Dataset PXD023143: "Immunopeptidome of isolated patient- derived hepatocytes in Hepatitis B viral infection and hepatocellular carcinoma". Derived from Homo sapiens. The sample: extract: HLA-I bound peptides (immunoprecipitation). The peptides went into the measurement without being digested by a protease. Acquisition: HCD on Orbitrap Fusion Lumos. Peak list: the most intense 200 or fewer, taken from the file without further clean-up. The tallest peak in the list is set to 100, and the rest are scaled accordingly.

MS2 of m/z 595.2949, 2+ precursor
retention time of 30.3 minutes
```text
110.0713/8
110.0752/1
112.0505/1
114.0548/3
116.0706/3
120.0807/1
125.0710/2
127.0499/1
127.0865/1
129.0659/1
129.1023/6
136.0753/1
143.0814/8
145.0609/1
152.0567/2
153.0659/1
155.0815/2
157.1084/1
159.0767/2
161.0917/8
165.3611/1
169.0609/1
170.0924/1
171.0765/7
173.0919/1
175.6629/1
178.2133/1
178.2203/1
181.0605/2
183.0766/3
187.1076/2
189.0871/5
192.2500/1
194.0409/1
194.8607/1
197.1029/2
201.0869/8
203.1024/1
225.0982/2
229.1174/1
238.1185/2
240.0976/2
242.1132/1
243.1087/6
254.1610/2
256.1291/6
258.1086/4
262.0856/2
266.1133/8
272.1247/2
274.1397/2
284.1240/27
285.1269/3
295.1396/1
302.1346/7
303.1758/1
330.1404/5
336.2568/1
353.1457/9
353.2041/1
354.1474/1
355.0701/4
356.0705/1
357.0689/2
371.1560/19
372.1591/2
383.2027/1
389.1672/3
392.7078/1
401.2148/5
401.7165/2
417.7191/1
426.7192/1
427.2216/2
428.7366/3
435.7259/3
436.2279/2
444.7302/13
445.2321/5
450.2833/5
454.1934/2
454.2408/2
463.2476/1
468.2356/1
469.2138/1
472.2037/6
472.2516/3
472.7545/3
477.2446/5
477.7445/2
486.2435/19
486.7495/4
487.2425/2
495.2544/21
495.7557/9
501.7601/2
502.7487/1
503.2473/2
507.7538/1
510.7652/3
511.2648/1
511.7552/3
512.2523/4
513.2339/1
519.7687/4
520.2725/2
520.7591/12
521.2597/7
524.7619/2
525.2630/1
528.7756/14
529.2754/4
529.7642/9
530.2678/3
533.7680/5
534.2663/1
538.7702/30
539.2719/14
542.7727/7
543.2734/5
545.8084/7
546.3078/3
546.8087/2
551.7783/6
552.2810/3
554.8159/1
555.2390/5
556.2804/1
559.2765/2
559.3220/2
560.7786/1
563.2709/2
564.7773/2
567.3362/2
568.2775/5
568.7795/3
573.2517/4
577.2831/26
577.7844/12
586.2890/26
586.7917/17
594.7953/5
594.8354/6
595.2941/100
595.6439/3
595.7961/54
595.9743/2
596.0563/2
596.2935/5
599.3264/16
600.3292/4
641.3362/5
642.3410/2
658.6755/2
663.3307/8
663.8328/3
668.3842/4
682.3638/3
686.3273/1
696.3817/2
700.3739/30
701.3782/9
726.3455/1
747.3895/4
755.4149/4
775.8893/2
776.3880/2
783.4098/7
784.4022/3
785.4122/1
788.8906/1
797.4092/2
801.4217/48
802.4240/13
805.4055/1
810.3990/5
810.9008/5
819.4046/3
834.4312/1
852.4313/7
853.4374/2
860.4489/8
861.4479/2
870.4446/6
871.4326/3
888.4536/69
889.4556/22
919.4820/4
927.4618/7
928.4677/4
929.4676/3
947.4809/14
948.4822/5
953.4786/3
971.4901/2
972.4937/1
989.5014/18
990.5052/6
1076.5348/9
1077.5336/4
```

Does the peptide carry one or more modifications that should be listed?
Yes, as follows: acetylation on the N-terminus.

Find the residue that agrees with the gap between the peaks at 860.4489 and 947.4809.
The observed gap, 87.0320, agrees with the residue mass of serine (S), 87.0320.

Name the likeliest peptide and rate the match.
[+42.0106]-ASTSTTIRSHS
Reliability: firm, 99%

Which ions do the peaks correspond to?
110.0713  H immonium
114.0548  b1
161.0917  int. ST-CO
171.0765  int. ST-H2O
173.0919  a2
183.0766  b2-H2O
189.0871  int. ST
201.0869  b2
203.1024  int. TT
225.0982  y2-H2O
243.1087  y2
274.1397  a3
284.1240  b3-H2O
285.1269  b3-H2O isotope
302.1346  b3
330.1404  y3
371.1560  b4-H2O
372.1591  b4-H2O isotope
389.1672  b4
401.2148  y7++
401.7165  y7++ isotope
435.7259  y8-H2O++
436.2279  y8-H2O++ isotope
444.7302  y8++
445.2321  y8++ isotope
468.2356  y4-H2O
469.2138  y4-NH3
472.2037  b5-H2O
486.2435  y4
487.2425  y4 isotope
495.2544  y9++
495.7557  y9++ isotope
529.7642  y10-H2O++
530.2678  y10-H2O++ isotope
533.7680  b10-H2O++
534.2663  b10-H2O++ isotope
538.7702  y10++
539.2719  y10++ isotope
542.7727  b10++
543.2734  b10++ isotope
573.2517  b6-H2O
586.2890  p-H2O++
586.7917  p-H2O++ isotope
595.2941  p++
595.7961  p++ isotope
596.2935  p++ 2nd isotope
599.3264  y5
600.3292  y5 isotope
682.3638  y6-H2O
700.3739  y6
701.3782  y6 isotope
783.4098  y7-H2O
784.4022  y7-NH3
785.4122  y7-NH3 isotope
801.4217  y7
802.4240  y7 isotope
860.4489  b8
861.4479  b8 isotope
870.4446  y8-H2O
871.4326  y8-NH3
888.4536  y8
889.4556  y8 isotope
919.4820  a9
947.4809  b9
948.4822  b9 isotope
971.4901  y9-H2O
972.4937  y9-H2O isotope
989.5014  y9
990.5052  y9 isotope
1076.5348  y10
1077.5336  y10 isotope

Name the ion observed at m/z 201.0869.
m/z 201.0869 = b2; the first 2 residues (AS), charge 1+.

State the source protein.
Keratin, type II cytoskeletal 6A (KRT6A, P02538), residues 2 to 12 (other genes whose proteins hold it: 2).

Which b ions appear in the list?
b1, b2, b3, b4, b8, b9 and b10.

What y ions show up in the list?
y2, y3, y4, y5, y6, y7, y8, y9 and y10.